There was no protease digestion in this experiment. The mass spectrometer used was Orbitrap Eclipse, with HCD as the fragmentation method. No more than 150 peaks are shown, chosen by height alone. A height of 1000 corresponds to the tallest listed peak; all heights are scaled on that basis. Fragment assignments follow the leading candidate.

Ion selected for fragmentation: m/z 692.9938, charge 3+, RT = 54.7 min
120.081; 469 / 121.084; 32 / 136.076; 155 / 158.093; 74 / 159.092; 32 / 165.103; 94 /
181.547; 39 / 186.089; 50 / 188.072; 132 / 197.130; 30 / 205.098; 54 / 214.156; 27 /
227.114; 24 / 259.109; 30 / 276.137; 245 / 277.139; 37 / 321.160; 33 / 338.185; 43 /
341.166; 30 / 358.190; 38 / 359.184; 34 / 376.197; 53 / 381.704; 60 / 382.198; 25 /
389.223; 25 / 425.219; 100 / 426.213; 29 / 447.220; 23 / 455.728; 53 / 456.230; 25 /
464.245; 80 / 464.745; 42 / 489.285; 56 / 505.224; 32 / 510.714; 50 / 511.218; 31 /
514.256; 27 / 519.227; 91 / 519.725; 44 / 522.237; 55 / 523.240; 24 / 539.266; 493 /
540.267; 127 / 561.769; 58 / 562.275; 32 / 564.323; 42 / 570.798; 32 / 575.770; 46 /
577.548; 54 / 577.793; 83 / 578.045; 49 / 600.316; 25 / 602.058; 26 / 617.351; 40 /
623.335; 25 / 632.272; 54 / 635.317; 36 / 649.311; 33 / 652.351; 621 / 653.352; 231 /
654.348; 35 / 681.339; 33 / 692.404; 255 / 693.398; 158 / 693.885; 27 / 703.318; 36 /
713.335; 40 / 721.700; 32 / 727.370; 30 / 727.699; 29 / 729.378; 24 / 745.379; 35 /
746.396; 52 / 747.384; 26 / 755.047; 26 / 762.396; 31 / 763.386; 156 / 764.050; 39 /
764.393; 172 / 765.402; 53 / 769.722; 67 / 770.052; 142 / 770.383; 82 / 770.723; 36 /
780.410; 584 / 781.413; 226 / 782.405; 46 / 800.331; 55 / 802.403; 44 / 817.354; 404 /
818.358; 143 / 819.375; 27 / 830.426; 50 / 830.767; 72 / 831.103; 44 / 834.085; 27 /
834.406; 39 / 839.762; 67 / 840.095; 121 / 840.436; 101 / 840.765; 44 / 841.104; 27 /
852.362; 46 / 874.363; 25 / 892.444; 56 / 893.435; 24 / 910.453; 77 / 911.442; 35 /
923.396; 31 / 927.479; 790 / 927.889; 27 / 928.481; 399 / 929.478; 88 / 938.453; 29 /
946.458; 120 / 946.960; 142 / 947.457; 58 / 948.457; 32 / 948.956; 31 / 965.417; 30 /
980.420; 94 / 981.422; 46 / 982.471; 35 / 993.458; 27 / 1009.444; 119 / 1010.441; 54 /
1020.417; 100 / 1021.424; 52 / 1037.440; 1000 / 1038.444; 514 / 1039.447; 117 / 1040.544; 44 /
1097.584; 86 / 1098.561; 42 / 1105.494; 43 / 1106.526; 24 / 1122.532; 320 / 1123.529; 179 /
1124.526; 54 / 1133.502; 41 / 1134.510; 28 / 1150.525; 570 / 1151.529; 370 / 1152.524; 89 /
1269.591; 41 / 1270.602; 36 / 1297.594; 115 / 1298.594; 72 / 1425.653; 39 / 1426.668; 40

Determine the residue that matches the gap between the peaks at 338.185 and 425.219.
Gap: 87.034 | Match: serine (S) | Residue mass: 87.032

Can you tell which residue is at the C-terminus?
Tyrosine, written Y.

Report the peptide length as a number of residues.
18 residues in total.

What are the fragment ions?
imm(F) at 120.08 | imm(F) 13C at 121.08 | imm(Y) at 136.08 | a2 at 158.09 | b2 at 186.09 | internal FQ at 276.14 | internal FQ 13C at 277.14 | y2-NH3 at 321.16 | y2 at 338.19 | internal NSR at 358.19 | y6-H2O(2+) at 381.70 | y6-NH3(2+) at 382.20 | internal IFQ at 389.22 | y3 at 425.22 | y7-NH3(2+) at 455.73 | y7-NH3(2+) 13C at 456.23 | y7(2+) at 464.25 | y7(2+) 13C at 464.75 | b10-NH3(2+) at 510.71 | b10-NH3(2+) 13C at 511.22 | b10(2+) at 519.23 | b10(2+) 13C at 519.73 | y4-NH3 at 522.24 | y4-NH3 13C at 523.24 | y4 at 539.27 | y4 13C at 540.27 | b11(2+) at 575.77 | y5-NH3 at 635.32 | b12(2+) at 649.31 | y5 at 652.35 | y5 13C at 653.35 | b13(2+) at 713.34 | y6-H2O at 762.40 | y6-NH3 at 763.39 | y6 at 780.41 | y6 13C at 781.41 | b8-NH3 at 800.33 | b8 at 817.35 | b8 13C at 818.36 | y7-NH3 at 910.45 | y7 at 927.48 | y7 13C at 928.48 | y7 13C2 at 929.48 | y16(2+) at 946.46 | y16(2+) 13C at 946.96 | y16(2+) 13C2 at 947.46 | b9 at 980.42 | b9 13C at 981.42 | a10 at 1009.44 | a10 13C at 1010.44 | b10-NH3 at 1020.42 | b10-NH3 13C at 1021.42 | b10 at 1037.44 | b10 13C at 1038.44 | b10 13C2 at 1039.45 | y9 at 1097.58 | a11 at 1122.53 | a11 13C at 1123.53 | a11 13C2 at 1124.53 | b11-NH3 at 1133.50 | b11-NH3 13C at 1134.51 | b11 at 1150.53 | b11 13C at 1151.53 | b11 13C2 at 1152.52 | b12 at 1297.59 | b12 13C at 1298.59 | b13 at 1425.65 | b13 13C at 1426.67

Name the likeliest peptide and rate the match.
NAGDRSTDYGIFQINSRY - confident

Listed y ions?
y2, y3, y4, y5, y6, y7, y9 and y16.